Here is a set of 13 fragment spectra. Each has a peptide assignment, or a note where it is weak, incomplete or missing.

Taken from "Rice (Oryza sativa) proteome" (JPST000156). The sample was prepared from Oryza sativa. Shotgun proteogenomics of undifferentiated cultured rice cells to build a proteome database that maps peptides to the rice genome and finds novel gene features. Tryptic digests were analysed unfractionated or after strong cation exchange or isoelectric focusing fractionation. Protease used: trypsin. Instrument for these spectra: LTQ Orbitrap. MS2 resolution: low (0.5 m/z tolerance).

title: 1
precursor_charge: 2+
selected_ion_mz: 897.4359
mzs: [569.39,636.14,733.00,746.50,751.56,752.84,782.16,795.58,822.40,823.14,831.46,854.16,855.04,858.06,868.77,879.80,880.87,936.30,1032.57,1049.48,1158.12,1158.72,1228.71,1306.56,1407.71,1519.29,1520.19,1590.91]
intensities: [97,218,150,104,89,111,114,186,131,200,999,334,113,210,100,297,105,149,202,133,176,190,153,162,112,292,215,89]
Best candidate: VC(cam)NYVNWIQQTIAAN (fairly confident, 90%)
Error: +0.3 ppm | Bonds covered: 4 of 14 | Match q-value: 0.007 | Protein match: Trypsin (P00761) | Residues: 217-231 | Species: Sus scrofa
Peak labels: {"636.14": "b5", "733.00": "b6-NH3", "936.30": "b7", "1049.48": "b8", "1158.72": "y10", "1590.91": "b13"}

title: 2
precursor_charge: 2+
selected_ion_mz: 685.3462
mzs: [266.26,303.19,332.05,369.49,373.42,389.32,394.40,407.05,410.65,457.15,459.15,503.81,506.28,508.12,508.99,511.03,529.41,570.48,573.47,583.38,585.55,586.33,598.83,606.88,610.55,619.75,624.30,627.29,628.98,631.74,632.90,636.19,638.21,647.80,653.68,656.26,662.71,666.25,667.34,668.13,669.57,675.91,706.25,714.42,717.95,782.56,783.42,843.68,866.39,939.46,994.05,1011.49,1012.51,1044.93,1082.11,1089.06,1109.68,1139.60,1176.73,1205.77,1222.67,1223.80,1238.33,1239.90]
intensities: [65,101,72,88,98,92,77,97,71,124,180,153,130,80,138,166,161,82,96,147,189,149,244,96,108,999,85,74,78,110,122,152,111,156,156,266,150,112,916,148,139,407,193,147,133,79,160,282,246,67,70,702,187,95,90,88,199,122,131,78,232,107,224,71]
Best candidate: AESAPAEPLKDEL (confident, 98%)
Error: +0.4 ppm | Bonds covered: 6 of 12 | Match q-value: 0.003
Peak labels: {"506.28": "y9++", "585.55": "y11++", "619.75": "b12++", "638.21": "b7-H2O", "656.26": "b7", "675.91": "p-H2O++", "714.42": "y6", "866.39": "b9", "1011.49": "y9", "1012.51": "y9 M+1", "1109.68": "b11"}

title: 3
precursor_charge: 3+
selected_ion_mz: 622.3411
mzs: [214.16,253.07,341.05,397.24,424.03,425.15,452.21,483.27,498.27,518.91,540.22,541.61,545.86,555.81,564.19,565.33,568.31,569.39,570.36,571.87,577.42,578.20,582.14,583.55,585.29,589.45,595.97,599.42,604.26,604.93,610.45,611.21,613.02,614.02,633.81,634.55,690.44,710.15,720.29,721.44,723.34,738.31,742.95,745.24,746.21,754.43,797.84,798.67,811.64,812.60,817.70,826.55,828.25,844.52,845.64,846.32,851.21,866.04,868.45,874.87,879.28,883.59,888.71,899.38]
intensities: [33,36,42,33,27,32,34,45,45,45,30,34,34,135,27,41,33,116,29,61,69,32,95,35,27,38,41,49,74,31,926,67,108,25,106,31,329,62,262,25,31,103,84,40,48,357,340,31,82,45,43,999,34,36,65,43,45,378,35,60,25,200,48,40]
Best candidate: VNGSQIETAARPYAFIK (confident, 99%)
Error: +9.2 ppm | Bonds covered: 10 of 16 | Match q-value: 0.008
Peak labels: {"214.16": "b2", "518.91": "y9++", "569.39": "y10++", "582.14": "b6-NH3", "599.42": "b6", "613.02": "b12++", "633.81": "y11++", "690.44": "y12++", "720.29": "y6-H2O", "738.31": "y6", "754.43": "y13++", "797.84": "y14++", "826.55": "y15++", "883.59": "y16++"}

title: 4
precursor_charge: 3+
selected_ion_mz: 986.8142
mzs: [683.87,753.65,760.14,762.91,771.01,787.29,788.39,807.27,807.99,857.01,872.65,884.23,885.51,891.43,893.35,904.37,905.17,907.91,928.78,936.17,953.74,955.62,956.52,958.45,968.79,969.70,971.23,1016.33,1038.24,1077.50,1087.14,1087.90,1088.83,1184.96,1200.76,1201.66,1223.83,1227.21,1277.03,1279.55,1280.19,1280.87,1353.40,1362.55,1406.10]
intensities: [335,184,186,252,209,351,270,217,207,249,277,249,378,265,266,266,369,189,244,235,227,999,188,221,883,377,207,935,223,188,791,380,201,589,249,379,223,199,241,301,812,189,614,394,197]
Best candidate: unknown

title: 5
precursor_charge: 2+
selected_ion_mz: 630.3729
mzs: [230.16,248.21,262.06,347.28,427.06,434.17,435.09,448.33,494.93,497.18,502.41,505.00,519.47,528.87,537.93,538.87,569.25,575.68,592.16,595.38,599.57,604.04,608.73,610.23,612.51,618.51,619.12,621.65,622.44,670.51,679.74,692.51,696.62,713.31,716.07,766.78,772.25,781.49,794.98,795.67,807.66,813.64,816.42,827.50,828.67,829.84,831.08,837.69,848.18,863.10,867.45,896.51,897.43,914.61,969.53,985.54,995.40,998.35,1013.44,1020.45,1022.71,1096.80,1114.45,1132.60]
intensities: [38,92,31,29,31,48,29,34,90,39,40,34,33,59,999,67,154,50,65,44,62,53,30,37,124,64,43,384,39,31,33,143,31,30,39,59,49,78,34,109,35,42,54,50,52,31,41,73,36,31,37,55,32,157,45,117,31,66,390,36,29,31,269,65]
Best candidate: not identified

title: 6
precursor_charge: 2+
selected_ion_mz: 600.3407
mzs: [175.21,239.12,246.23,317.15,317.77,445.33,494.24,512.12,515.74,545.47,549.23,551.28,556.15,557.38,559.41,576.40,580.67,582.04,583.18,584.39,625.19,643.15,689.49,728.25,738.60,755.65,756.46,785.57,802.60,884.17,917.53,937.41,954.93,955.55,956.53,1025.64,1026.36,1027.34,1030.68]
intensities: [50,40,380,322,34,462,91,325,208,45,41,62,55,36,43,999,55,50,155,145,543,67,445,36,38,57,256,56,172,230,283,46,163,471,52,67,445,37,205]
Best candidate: unassigned

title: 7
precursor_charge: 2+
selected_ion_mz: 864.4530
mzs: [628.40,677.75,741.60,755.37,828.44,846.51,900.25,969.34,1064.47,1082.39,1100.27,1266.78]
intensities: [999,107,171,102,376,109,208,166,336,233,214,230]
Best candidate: SMVGSPDLISIPGEIGR (fairly confident, 90%)
Error: -0.5 ppm | Bonds covered: 6 of 16 | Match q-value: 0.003
Peak labels: {"628.40": "y6", "677.75": "y13++", "741.60": "y7", "755.37": "y15++", "828.44": "y8", "900.25": "b9", "969.34": "b10-H2O", "1082.39": "b11-H2O", "1266.78": "y12"}

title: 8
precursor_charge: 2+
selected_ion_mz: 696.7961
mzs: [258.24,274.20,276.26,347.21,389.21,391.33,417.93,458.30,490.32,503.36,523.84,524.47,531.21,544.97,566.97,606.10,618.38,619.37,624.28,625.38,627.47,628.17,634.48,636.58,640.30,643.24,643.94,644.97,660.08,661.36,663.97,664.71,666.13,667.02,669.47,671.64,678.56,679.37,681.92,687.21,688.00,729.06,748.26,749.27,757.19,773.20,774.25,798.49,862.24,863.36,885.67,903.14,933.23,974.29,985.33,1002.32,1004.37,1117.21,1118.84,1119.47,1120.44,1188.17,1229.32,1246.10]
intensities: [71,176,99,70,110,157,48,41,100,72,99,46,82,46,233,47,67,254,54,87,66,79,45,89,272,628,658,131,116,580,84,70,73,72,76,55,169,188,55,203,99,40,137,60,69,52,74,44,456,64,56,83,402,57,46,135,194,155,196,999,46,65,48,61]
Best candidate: unidentified

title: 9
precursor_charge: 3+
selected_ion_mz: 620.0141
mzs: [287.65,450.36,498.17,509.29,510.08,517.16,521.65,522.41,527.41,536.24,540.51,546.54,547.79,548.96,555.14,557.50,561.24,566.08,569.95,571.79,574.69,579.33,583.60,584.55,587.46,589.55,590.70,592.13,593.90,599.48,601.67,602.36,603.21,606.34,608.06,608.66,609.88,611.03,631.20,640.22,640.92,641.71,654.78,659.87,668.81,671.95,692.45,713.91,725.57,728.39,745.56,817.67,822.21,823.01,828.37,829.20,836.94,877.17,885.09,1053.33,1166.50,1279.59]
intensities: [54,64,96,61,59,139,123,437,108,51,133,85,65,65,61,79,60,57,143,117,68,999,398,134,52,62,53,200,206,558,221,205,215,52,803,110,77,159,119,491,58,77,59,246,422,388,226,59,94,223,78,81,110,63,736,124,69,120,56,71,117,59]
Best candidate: TTSILSLAHELLGPSYR (confident, 99%)
Error: +11.2 ppm | Bonds covered: 9 of 16 | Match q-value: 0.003
Peak labels: {"522.41": "y4", "527.41": "b10++ or y9-H2O++", "536.24": "y9++", "561.24": "y5-H2O", "571.79": "y10++", "579.33": "y5", "583.60": "b11++", "603.21": "b6", "640.22": "b12++", "659.87": "b13-H2O++", "668.81": "b13++", "671.95": "y12++", "692.45": "y6", "728.39": "y13++", "828.37": "y15++", "1166.50": "b11", "1279.59": "b12"}

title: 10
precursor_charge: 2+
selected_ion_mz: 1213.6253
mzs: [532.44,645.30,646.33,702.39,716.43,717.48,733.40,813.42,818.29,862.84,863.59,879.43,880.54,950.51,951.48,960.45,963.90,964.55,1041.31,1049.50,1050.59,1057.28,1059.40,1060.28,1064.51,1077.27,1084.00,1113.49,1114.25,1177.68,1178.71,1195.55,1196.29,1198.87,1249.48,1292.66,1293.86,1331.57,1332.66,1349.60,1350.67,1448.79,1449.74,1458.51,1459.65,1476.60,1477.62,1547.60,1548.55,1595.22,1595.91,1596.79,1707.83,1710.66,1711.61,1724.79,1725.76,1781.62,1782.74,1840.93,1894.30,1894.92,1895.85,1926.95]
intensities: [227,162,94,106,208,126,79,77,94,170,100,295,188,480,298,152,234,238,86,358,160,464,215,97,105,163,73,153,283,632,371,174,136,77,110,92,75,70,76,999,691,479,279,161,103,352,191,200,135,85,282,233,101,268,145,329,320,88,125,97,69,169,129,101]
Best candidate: no confident match

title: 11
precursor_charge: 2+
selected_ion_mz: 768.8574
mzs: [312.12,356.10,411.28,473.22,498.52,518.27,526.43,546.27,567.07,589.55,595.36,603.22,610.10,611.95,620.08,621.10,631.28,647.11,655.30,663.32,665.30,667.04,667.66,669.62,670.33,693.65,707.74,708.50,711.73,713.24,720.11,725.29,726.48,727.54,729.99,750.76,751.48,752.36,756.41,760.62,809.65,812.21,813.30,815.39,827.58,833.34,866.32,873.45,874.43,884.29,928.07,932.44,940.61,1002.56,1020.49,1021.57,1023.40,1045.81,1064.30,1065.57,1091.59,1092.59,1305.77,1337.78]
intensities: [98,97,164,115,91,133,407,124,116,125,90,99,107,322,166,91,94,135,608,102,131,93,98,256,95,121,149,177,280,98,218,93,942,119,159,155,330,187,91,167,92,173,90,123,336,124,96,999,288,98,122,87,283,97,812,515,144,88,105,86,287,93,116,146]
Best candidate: unknown

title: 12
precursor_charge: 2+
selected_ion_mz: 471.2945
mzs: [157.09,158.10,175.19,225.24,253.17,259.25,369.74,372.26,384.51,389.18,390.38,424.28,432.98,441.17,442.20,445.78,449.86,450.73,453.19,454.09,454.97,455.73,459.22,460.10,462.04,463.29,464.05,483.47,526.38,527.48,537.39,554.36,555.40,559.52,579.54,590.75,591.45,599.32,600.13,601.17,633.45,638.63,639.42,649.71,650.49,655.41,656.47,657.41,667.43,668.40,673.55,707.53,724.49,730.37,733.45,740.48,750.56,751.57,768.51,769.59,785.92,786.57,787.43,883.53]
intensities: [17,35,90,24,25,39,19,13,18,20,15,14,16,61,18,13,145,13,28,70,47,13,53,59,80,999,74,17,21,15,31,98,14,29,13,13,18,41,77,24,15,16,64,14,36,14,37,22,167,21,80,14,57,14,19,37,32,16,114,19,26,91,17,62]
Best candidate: unassigned

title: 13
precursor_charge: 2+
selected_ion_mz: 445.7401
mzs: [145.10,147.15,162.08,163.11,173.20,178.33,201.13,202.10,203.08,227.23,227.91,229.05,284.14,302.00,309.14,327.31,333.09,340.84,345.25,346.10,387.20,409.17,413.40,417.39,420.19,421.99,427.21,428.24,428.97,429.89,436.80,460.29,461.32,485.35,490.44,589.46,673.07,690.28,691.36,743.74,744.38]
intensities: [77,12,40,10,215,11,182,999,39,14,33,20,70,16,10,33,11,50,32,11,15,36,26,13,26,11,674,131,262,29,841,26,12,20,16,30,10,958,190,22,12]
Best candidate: TVTQQWK (leaning, 65%)
Peak labels: {"173.20": "a2", "201.13": "b2", "284.14": "b3-H2O", "436.80": "p-H2O++", "589.46": "y4", "690.28": "y5", "691.36": "y5 M+1"}